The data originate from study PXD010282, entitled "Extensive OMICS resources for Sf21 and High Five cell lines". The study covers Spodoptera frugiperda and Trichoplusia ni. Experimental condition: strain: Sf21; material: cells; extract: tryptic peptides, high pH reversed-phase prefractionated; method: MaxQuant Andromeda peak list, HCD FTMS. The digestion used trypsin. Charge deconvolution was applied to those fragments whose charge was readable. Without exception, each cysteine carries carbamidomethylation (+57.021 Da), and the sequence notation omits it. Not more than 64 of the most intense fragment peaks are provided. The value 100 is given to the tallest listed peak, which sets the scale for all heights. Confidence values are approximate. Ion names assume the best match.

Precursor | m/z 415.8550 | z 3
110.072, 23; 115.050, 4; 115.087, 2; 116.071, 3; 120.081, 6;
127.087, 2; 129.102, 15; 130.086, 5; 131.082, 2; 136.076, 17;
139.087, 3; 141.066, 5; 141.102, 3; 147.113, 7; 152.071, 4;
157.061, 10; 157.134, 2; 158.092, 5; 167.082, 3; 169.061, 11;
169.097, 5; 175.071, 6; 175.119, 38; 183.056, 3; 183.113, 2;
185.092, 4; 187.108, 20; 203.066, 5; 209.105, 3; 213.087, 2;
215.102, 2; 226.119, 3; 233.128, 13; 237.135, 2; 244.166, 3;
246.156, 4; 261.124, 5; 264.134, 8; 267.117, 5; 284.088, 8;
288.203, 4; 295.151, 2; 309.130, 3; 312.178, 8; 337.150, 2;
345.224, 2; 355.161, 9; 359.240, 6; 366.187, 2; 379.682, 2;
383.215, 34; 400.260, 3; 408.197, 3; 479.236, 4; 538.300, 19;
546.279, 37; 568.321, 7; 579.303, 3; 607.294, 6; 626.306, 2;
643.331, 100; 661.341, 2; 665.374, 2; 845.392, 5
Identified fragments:
175.12  y1 +R
312.18  y2 +H
383.22  y3 +A
546.28  y4 +Y
643.33  y5 +P
379.68  y6²⁺ +D
845.39  y7 +S
158.09  y1-NH3
295.15  y2-NH3
366.19  y3-NH3
626.31  y5-NH3
169.06  b2-H2O
284.09  b3-H2O
169.10  internal VS-H2O
175.07  internal SD-CO
185.09  internal DP-CO
187.11  internal VS
203.07  internal SD
209.11  internal AH
213.09  internal DP
215.10  internal DV
233.13  internal PY-CO
261.12  internal PY
110.07  imm H
136.08  imm Y
Proposed sequence: EGDVSDPYAHR
Posterior probability: 99%
Modified residues: none
Elemental formula: C52H76N16O20
Theoretical neutral mass: 1244.5422 Da
Error: +0.8 ppm
Share of listed intensity explained: 67%
Cleavages seen: 7 of 10
Residues whose order the peaks leave open: E1-V4